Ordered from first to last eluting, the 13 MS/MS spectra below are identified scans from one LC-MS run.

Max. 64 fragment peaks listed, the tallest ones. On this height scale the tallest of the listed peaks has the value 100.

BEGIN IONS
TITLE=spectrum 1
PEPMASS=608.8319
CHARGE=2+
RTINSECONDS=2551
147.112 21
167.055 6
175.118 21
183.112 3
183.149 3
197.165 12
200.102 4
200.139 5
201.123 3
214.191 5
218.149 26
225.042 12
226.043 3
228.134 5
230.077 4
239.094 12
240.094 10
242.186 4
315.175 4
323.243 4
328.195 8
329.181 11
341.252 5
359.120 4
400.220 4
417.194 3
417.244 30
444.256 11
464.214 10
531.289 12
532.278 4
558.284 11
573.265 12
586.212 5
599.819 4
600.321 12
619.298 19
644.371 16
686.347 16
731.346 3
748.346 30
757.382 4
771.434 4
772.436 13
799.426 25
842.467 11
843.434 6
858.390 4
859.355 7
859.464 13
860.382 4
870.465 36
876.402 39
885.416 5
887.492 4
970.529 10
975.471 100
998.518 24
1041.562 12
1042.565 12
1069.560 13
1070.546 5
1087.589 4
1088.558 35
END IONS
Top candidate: KIVQESDLER
Assignment confidence: 0.99
Peak assignments: 175.12 -> y1; 200.14 -> internal VQ-CO; 214.19 -> a2; 228.13 -> internal VQ; 242.19 -> b2; 323.24 -> b3-H2O; 341.25 -> b3; 400.22 -> y3-NH3; 417.24 -> y3; 599.82 -> prec-H2O++; 600.32 -> prec-NH3++; 619.30 -> y5; 748.35 -> y6; 858.39 -> y7-H2O; 876.40 -> y7; 975.47 -> y8; 1070.55 -> y9-H2O; 1088.56 -> y9

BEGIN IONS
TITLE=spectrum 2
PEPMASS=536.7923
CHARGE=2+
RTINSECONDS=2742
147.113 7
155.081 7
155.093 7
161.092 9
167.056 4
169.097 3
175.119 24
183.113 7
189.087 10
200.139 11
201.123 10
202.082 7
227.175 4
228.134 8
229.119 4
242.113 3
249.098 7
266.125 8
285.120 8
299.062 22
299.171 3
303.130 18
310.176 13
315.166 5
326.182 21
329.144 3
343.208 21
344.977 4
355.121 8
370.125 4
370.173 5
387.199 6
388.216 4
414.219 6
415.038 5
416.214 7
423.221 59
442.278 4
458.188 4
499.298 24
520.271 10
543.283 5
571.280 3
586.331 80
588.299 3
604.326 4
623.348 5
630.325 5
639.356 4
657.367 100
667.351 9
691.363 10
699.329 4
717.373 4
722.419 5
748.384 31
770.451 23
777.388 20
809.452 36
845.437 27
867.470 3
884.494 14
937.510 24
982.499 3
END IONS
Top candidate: TSNLASGVPAR
Assignment confidence: 0.99
Peak assignments: 161.09 -> a2; 169.10 -> internal PA; 175.12 -> y1; 189.09 -> b2; 200.14 -> internal NL-CO; 202.08 -> internal SN; 228.13 -> internal NL; 285.12 -> b3-H2O; 299.17 -> internal NLA; 303.13 -> b3; 315.17 -> internal SNL; 326.18 -> y3-NH3; 343.21 -> y3; 388.22 -> a4; 416.21 -> b4; 442.28 -> y4; 499.30 -> y5; 586.33 -> y6; 639.36 -> y7-H2O; 657.37 -> y7; 770.45 -> y8; 867.47 -> y9-NH3; 884.49 -> y9

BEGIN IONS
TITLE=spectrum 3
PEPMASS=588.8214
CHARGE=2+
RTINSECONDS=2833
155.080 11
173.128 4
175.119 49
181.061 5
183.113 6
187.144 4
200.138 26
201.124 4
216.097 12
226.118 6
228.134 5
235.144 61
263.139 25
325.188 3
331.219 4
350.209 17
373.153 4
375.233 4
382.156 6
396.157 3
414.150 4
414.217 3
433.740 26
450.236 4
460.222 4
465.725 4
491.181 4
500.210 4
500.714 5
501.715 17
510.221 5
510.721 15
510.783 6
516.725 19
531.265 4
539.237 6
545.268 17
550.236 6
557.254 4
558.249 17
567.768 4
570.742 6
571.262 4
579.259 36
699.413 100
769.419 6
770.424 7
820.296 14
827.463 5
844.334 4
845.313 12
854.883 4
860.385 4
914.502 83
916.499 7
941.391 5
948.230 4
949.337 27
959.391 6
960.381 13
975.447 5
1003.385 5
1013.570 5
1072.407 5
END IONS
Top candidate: YVSQPQVVTR
Assignment confidence: 0.99
Peak assignments: 173.13 -> internal VT-CO; 175.12 -> y1; 183.11 -> internal VT-H2O; 200.14 -> internal QV-CO; 201.12 -> internal VT; 216.10 -> internal SQ; 226.12 -> internal QP; 228.13 -> internal QV; 235.14 -> a2; 263.14 -> b2; 325.19 -> internal PQV; 350.21 -> y6++; 375.23 -> y3; 460.22 -> b4-H2O; 558.25 -> b5-NH3; 699.41 -> y6; 827.46 -> y7; 914.50 -> y8; 1013.57 -> y9

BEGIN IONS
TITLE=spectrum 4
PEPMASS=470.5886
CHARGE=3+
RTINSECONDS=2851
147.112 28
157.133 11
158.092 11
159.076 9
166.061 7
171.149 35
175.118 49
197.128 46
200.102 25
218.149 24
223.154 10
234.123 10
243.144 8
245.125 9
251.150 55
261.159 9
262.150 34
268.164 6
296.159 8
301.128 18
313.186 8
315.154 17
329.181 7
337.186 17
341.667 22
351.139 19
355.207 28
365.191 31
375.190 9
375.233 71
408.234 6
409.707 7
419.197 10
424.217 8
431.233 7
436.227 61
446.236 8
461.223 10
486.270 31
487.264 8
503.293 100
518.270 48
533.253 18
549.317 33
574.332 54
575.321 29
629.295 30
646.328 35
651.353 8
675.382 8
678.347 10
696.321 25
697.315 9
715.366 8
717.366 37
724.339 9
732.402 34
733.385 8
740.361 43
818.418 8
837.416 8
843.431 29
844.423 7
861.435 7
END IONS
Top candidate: LHNAIEGTAQLSR
Assignment confidence: 0.99
Peak assignments: 158.09 -> y1-NH3; 159.08 -> internal GT; 175.12 -> y1; 200.10 -> internal AQ; 223.15 -> a2; 243.14 -> y4-H2O++; 245.13 -> y2-NH3; 251.15 -> b2; 262.15 -> y2; 313.19 -> internal AQL; 329.18 -> y6-H2O++; 365.19 -> b3; 375.23 -> y3; 408.23 -> a4; 409.71 -> b8-H2O++; 419.20 -> b4-NH3; 431.23 -> y8++; 436.23 -> b4; 486.27 -> y4-NH3; 503.29 -> y4; 518.27 -> b10++; 549.32 -> b5; 574.33 -> y5; 675.38 -> y6; 678.35 -> b6; 715.37 -> y7-NH3; 717.37 -> b7-H2O; 732.40 -> y7; 818.42 -> b8-H2O; 843.43 -> y8-H2O; 844.42 -> y8-NH3; 861.44 -> y8

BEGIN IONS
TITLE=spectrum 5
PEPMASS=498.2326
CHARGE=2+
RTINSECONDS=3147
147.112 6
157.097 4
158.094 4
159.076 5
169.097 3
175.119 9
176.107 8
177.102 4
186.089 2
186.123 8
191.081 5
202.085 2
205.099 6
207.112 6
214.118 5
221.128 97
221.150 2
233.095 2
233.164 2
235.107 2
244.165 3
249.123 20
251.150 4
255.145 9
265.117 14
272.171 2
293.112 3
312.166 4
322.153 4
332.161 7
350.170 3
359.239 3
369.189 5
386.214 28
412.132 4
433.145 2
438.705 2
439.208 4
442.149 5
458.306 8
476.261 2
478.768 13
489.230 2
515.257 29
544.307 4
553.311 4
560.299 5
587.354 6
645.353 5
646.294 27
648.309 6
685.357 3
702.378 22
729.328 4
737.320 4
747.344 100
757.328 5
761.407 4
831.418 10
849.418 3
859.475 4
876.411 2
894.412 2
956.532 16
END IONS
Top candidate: TFTMEGGPR
Assignment confidence: 0.99
Peak assignments: 158.09 -> y1-NH3; 175.12 -> y1; 205.10 -> internal TM-CO; 221.13 -> a2; 233.10 -> internal TM; 249.12 -> b2; 255.15 -> y2-NH3; 272.17 -> y2; 312.17 -> y3-NH3; 332.16 -> b3-H2O; 350.17 -> b3; 369.19 -> y4-NH3; 386.21 -> y4; 438.71 -> y8-H2O++; 489.23 -> prec-H2O++; 515.26 -> y5; 646.29 -> y6; 729.33 -> y7-H2O; 747.34 -> y7; 894.41 -> y8

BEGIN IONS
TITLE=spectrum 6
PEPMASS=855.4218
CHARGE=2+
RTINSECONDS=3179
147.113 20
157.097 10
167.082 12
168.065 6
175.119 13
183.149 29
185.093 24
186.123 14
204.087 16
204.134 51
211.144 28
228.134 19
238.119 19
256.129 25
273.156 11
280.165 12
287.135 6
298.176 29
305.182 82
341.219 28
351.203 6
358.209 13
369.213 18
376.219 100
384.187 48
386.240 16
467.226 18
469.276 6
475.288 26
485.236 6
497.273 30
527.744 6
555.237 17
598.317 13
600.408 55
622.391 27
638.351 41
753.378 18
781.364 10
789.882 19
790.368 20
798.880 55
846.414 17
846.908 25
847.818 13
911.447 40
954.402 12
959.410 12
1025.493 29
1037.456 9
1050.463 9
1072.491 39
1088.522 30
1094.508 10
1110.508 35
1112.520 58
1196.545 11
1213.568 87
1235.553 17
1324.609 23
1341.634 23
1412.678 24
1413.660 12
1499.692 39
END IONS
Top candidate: LPSAQTSNGTDYVATGK
Assignment confidence: 0.99
Peak assignments: 147.11 -> y1; 157.10 -> internal PS-CO; 167.08 -> internal PS-H2O; 183.15 -> a2; 185.09 -> internal PS; 186.12 -> y2-H2O; 204.13 -> y2; 211.14 -> b2; 238.12 -> internal PSA-H2O; 256.13 -> internal PSA; 280.17 -> b3-H2O; 287.14 -> internal SAQ; 298.18 -> b3; 305.18 -> y3; 341.22 -> a4; 351.20 -> b4-H2O; 358.21 -> y4-H2O; 369.21 -> b4; 376.22 -> y4; 384.19 -> internal PSAQ; 469.28 -> a5; 475.29 -> y5; 485.24 -> internal PSAQT; 497.27 -> b5; 598.32 -> b6; 638.35 -> y6; 753.38 -> y7; 790.37 -> y16-NH3++; 798.88 -> y16++; 846.41 -> prec-H2O++; 846.91 -> prec-NH3++; 911.45 -> y9; 1025.49 -> y10; 1072.49 -> b11; 1094.51 -> y11-H2O; 1112.52 -> y11; 1196.55 -> y12-NH3; 1213.57 -> y12; 1235.55 -> b12; 1324.61 -> y13-NH3; 1341.63 -> y13; 1499.69 -> y15

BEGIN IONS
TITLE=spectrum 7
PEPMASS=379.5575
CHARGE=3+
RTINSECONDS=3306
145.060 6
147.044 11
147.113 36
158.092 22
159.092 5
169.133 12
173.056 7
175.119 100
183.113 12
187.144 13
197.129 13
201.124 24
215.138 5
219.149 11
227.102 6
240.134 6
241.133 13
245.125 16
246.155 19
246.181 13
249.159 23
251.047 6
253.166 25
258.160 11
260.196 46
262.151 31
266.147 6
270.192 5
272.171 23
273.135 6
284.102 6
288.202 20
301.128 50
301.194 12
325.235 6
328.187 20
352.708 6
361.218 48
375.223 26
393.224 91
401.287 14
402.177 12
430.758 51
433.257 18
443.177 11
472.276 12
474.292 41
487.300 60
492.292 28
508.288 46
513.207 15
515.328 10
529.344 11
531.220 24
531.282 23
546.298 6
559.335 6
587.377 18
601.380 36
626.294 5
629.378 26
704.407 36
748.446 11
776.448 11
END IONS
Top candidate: YIRPVFVSR
Assignment confidence: 0.99
Peak assignments: 158.09 -> y1-NH3; 175.12 -> y1; 245.13 -> y2-NH3; 249.16 -> a2; 262.15 -> y2; 352.71 -> y6++; 361.22 -> y3; 430.76 -> y7++; 433.26 -> b3; 487.30 -> y8++; 508.29 -> y4; 601.38 -> a5; 629.38 -> b5; 704.41 -> y6; 748.45 -> a6; 776.45 -> b6
Probably mixed in: YHTEIVFAR, charge 3, m/z 379.20; its peaks: 246.16 -> y2; 301.13 -> b2; 393.22 -> y3; 402.18 -> b3; 492.29 -> y4; 531.22 -> b4

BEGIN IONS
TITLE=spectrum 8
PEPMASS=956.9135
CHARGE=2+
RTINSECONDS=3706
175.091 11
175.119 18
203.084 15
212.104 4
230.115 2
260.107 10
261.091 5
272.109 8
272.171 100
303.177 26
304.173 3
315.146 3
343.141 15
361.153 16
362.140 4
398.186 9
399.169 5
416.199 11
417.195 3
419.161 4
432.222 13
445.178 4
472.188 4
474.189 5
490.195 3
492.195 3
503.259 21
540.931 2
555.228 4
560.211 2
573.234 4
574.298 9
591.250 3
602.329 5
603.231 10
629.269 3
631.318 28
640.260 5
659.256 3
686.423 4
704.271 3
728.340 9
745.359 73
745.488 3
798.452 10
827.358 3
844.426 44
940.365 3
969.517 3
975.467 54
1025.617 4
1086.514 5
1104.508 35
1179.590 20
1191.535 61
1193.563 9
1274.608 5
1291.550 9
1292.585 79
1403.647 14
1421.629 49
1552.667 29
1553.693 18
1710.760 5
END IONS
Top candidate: MAGTMETSEMVNGAAEQR
Assignment confidence: 0.99
Peak assignments: 175.09 -> a2; 175.12 -> y1; 203.08 -> b2; 212.10 -> internal AGT-H2O; 230.12 -> internal AGT; 260.11 -> b3; 261.09 -> internal ME; 303.18 -> y2; 343.14 -> b4-H2O; 361.15 -> b4; 362.14 -> internal TME; 419.16 -> internal GTME; 432.22 -> y3; 474.19 -> b5-H2O; 492.20 -> b5; 503.26 -> y4; 574.30 -> y5; 603.23 -> b6-H2O; 631.32 -> y6; 704.27 -> b7-H2O; 728.34 -> y7-NH3; 745.36 -> y7; 827.36 -> y15++; 844.43 -> y8; 975.47 -> y9; 1086.51 -> y10-H2O; 1104.51 -> y10; 1191.54 -> y11; 1292.59 -> y12; 1421.63 -> y13; 1552.67 -> y14; 1710.76 -> y16

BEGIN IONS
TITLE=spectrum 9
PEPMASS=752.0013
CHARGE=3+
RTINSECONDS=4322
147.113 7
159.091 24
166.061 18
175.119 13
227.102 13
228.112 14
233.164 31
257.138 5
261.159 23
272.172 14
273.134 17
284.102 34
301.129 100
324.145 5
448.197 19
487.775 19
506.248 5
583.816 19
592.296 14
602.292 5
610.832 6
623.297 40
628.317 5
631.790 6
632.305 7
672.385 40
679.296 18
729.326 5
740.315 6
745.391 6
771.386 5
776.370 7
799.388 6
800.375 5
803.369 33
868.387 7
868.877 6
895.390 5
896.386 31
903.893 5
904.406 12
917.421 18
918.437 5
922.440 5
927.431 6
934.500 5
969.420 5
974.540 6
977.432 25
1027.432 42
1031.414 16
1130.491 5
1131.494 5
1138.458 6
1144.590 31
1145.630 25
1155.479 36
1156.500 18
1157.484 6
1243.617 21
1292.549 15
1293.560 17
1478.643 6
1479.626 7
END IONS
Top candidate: YHFATGVWHQMGTDGYMPR
Assignment confidence: 0.99
Peak assignments: 159.09 -> imm(W); 175.12 -> y1; 272.17 -> y2; 273.13 -> a2; 301.13 -> b2; 324.15 -> internal WH; 448.20 -> b3; 623.30 -> y5; 776.37 -> b7; 868.39 -> y15++; 895.39 -> y16-NH3++; 896.39 -> y8; 903.89 -> y16++; 977.43 -> y17++; 1027.43 -> y9; 1138.46 -> y10-NH3; 1155.48 -> y10; 1292.55 -> y11; 1293.56 -> y11 isotope; 1478.64 -> y12

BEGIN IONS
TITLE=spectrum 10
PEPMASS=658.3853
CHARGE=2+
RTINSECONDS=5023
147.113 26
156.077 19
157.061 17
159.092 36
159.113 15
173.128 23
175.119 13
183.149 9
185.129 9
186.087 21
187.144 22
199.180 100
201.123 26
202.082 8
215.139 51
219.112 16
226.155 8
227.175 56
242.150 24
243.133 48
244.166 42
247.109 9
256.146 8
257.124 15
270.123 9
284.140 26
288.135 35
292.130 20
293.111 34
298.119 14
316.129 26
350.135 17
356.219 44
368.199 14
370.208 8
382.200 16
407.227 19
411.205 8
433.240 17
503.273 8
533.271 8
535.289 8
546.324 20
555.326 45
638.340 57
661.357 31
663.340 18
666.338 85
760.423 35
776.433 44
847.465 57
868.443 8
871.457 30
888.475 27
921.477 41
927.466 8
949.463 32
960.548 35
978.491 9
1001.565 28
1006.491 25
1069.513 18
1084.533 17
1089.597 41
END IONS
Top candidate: LLELALQQYPK
Assignment confidence: 0.99
Peak assignments: 147.11 -> y1; 199.18 -> a2; 226.16 -> y2-H2O; 227.18 -> b2; 244.17 -> y2; 356.22 -> b3; 370.21 -> internal LQQ; 407.23 -> y3; 533.27 -> internal LQQY; 535.29 -> y4; 663.34 -> y5; 776.43 -> y6; 847.47 -> y7; 960.55 -> y8; 1089.60 -> y9

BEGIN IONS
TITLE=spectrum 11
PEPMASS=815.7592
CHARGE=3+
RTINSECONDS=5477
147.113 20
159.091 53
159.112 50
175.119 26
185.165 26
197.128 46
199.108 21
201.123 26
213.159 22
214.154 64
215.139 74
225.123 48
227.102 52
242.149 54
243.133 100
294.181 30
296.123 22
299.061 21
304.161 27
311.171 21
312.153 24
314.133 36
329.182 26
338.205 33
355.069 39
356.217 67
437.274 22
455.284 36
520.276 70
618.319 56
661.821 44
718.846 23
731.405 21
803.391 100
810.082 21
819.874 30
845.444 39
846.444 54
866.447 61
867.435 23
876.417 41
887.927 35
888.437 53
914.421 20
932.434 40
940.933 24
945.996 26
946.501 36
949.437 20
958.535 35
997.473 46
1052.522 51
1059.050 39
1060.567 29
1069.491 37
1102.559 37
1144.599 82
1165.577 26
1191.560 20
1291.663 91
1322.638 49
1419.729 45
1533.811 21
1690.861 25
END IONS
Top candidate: QLSPESLGTLQFGELNLGKEER
Assignment confidence: 0.95
Peak assignments: 175.12 -> y1; 214.15 -> a2; 225.12 -> b2-NH3; 242.15 -> b2; 296.12 -> internal SPE-H2O; 304.16 -> y2; 311.17 -> b3-H2O; 312.15 -> b3-NH3; 314.13 -> internal SPE; 329.18 -> b3; 618.32 -> y5; 731.41 -> y6; 810.08 -> prec-NH3+++; 845.44 -> y7; 946.00 -> y17++; 946.50 -> y17++ isotope; 958.54 -> y8; 1059.05 -> y19++; 1102.56 -> y20++; 1144.60 -> y10; 1291.66 -> y11; 1419.73 -> y12; 1690.86 -> y15

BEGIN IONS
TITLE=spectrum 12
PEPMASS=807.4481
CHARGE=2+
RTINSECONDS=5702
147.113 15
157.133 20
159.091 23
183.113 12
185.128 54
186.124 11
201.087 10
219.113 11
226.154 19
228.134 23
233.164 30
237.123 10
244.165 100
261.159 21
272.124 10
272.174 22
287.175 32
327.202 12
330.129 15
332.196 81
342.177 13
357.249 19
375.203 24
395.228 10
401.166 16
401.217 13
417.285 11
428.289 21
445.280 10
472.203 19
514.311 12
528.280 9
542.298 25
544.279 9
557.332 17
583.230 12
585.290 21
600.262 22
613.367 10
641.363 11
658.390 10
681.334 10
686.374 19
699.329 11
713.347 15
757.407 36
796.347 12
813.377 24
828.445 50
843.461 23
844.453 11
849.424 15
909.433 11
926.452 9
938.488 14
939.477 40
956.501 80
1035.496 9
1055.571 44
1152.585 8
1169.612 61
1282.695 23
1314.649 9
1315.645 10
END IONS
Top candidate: LAFLNVQAAEEALPK
Assignment confidence: 0.99
Peak assignments: 147.11 -> y1; 157.13 -> a2; 185.13 -> b2; 201.09 -> internal AE; 219.11 -> internal AF; 226.15 -> y2-H2O; 228.13 -> internal LN; 233.16 -> internal FL-CO; 244.17 -> y2; 261.16 -> internal FL; 272.12 -> internal AAE; 327.20 -> internal LNV; 330.13 -> internal AEE; 332.20 -> b3; 342.18 -> internal NVQ; 357.25 -> y3; 375.20 -> internal FLN; 401.17 -> internal AAEE; 417.29 -> a4; 428.29 -> y4; 445.28 -> b4; 542.30 -> b5-NH3; 557.33 -> y5; 641.36 -> b6-NH3; 658.39 -> b6; 686.37 -> y6; 757.41 -> y7; 828.45 -> y8; 938.49 -> y9-H2O; 939.48 -> y9-NH3; 956.50 -> y9; 1055.57 -> y10; 1152.59 -> y11-NH3; 1169.61 -> y11; 1282.70 -> y12

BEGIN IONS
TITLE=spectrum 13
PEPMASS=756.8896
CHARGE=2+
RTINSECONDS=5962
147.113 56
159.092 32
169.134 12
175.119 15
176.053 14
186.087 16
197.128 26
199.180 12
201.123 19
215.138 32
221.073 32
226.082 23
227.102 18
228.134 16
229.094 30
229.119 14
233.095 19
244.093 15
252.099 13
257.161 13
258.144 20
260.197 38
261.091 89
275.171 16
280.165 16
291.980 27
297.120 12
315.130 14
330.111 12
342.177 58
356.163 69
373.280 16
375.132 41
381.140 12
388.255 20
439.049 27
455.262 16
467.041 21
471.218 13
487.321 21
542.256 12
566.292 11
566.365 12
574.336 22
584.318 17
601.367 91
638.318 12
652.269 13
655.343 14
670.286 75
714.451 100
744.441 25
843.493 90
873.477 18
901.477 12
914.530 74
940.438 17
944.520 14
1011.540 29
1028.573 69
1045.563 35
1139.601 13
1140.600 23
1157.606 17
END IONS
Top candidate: [Gln->pyro-Glu]-QIMENAEINNIIK
Assignment confidence: 0.99
Peak assignments: 147.11 -> y1; 186.09 -> internal NA; 197.13 -> a2; 226.08 -> internal EN-H2O; 228.13 -> internal IN; 229.09 -> internal NN; 233.10 -> internal ME-CO; 244.09 -> internal EN; 260.20 -> y2; 261.09 -> internal ME; 297.12 -> internal ENA-H2O; 315.13 -> internal ENA; 342.18 -> internal INN; 356.16 -> b3; 373.28 -> y3; 375.13 -> internal MEN; 455.26 -> internal INNI; 471.22 -> internal EINN; 487.32 -> y4; 601.37 -> y5; 652.27 -> b6-H2O; 670.29 -> b6; 714.45 -> y6; 843.49 -> y7; 914.53 -> y8; 1011.54 -> y9-NH3; 1028.57 -> y9; 1139.60 -> y10-H2O; 1157.61 -> y10

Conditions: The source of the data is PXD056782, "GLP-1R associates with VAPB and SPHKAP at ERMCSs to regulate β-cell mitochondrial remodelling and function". Sampled organism(s): Rattus norvegicus. The study asks how the activated GLP-1 receptor in pancreatic beta cells links to mitochondrial remodelling. Anti-FLAG co-immunoprecipitates from rat INS-1 832/3 cells stably expressing SNAP/FLAG-tagged human GLP-1R were analysed by label-free LC-MS/MS to define receptor interactors under vehicle versus brief agonist stimulation. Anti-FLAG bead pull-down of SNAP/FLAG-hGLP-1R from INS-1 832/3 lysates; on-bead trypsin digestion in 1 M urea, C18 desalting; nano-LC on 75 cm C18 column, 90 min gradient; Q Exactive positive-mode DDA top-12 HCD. Conditions of this sample: material: beta cell line (insulinoma cells); extract: anti-FLAG co-immunoprecipitate, on-bead tryptic digest. Digested with trypsin. The peptide ions were fragmented by HCD; the mass spectrometer was Q Exactive.